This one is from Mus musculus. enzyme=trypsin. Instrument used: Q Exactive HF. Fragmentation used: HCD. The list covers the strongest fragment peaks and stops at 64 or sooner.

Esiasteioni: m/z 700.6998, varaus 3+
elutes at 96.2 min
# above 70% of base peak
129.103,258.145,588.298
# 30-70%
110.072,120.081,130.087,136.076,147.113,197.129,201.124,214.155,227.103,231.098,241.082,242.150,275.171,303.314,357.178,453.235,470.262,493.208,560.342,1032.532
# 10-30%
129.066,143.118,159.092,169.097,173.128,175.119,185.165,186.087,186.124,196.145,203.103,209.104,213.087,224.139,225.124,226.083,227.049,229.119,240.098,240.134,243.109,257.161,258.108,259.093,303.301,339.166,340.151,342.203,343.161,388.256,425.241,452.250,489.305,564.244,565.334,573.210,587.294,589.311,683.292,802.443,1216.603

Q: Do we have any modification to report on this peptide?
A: No reportable modification.

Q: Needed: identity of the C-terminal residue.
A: Lysine, i.e. K.

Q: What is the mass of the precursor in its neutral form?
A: Result 2099.078 Da; calc: (m/z − 1.00728) × 3.

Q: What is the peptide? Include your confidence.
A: QIDLLQEEVTENQATIQK (99%)

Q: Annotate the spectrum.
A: 129.10 y1-18 | 130.09 y1-17 | 147.11 y1 | 214.16 a2 | 224.14 b2-18 | 225.12 b2-17 | 242.15 b2 | 257.16 y2-18 | 258.15 y2-17 | 275.17 y2 | 339.17 b3-18 | 340.15 b3-17 | 342.20 IDL internal | 357.18 b3 | 388.26 y3 | 452.25 b4-18 | 453.24 b4-17 | 470.26 b4 | 489.31 y4 | 560.34 y5 | 565.33 b5-18 | 802.44 y7 | 1032.53 y9

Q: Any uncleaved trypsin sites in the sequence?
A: Missed sites: 0.

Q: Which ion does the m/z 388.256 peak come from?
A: That peak, m/z 388.256, is y3: the last 3 residues (IQK), charge 1+.

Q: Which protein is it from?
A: Golgb1 protein (Golgb1, B2RWW2), residues 1101 to 1118.

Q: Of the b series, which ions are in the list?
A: b2, b3 and b4.